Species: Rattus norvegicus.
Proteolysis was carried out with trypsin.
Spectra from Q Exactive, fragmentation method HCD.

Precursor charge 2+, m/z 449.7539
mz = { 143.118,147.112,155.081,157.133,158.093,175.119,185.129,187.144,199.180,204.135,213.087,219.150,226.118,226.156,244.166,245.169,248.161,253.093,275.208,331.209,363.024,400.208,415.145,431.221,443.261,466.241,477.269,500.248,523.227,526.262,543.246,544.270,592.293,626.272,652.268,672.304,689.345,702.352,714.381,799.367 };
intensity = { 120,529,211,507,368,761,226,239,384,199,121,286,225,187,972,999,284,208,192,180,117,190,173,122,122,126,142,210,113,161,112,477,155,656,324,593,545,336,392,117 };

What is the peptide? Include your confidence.
ALTIHDTK
Match probability: 98%

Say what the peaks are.
147.112 y1
157.133 a2
185.129 b2
248.161 y2
500.248 y4
714.381 y6

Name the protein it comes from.
Ubiquitin-like modifier activating enzyme 6 (Uba6, A0ABK0LTY5), residues 351 to 358.

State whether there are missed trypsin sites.
No.

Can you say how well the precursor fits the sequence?
Calc. m/z 449.7533, error +1.4 ppm.

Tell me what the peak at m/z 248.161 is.
m/z: 248.161 | Ion: y2 | Description: the last 2 residues (TK), charge 1+